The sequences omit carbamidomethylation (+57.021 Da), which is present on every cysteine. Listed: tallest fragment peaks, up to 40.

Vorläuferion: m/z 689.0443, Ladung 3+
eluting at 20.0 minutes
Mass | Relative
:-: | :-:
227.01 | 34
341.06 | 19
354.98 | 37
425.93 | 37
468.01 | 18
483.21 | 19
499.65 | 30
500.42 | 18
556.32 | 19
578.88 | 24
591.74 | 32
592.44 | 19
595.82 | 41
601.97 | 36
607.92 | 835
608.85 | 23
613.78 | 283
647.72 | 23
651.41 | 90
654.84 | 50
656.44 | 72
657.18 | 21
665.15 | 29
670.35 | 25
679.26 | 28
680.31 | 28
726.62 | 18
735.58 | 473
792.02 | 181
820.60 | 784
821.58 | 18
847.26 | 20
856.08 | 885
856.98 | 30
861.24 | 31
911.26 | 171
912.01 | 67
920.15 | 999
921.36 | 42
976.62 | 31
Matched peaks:
y8: 861.24
y9++: 499.65
y11++: 591.74
y12++: 656.44
y14++: 735.58
y15++: 792.02
y16++: 820.60
y17++: 856.08
y18++: 920.15
y18+++: 613.78
y19++: 976.62
y19+++: 651.41
b2: 227.01
b3: 354.98
b4: 425.93
b5: 483.21
b7-H2O: 665.15
b14-H2O++: 679.26
y18-NH3++ or y18-H2O++: 911.26
Peptide: LLQAGLSAEAIHGNKSQTAR
Match confidence: near certain
Not ruled out: nothing close
Mods: none | Calculated mass: 2064.1076 Da | Protein match: ATP-dependent RNA helicase CshA (C8U37_11537, A0A2T5IGJ4) | Organism: Trichococcus patagoniensis | Observed mass: 2064.111 Da | Stretches of unproven order: S7-A8, A10-I11, G13-R20

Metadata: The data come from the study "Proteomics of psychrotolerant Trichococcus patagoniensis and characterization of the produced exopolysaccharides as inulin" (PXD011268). Taxonomy: Trichococcus patagoniensis. The peptides come from proteins digested with trypsin. The instrument in this experiment was LTQ Orbitrap; ions were fragmented by CID. Fragment m/z values are accurate only to about 0.5.